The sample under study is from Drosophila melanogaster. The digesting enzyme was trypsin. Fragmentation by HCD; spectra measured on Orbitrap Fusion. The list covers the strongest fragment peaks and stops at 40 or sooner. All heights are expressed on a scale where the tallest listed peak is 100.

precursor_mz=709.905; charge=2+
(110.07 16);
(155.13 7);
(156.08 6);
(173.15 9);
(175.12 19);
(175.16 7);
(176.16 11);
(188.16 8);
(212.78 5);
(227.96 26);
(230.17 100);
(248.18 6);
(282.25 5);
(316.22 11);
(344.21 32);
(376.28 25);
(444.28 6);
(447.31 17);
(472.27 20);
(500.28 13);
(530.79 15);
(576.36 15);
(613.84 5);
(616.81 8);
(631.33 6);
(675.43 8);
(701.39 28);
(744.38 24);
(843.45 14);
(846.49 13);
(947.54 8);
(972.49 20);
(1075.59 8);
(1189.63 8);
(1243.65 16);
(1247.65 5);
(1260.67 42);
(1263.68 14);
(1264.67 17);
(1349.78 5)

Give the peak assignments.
{"y1+ +K[TMT6plex]": 376.28, "y2+ +A": 447.31, "y3+ +E": 576.36, "y4+ +V": 675.43, "y6+ +GN": 846.49, "y7+ +T": 947.54, "y8+ +Q": 1075.59, "b1+ +[TMT6plex]-N": 344.21, "b2+ +Q": 472.27, "b5+ +TGN": 744.38, "b6+ +V": 843.45, "b7+ +E": 972.49, "a1+": 316.22, "a2+": 444.28, "precursor-NH3++": 701.39, "whole tag": 230.17}

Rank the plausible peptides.
[TMT6plex]-NQTGNVEAK[TMT6plex] 0.99

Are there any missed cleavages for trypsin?
The peptide contains none.

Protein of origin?
Metastasis-associated protein MTA3 (MTA1-like, A0A0B4KG70), residues 33 to 41.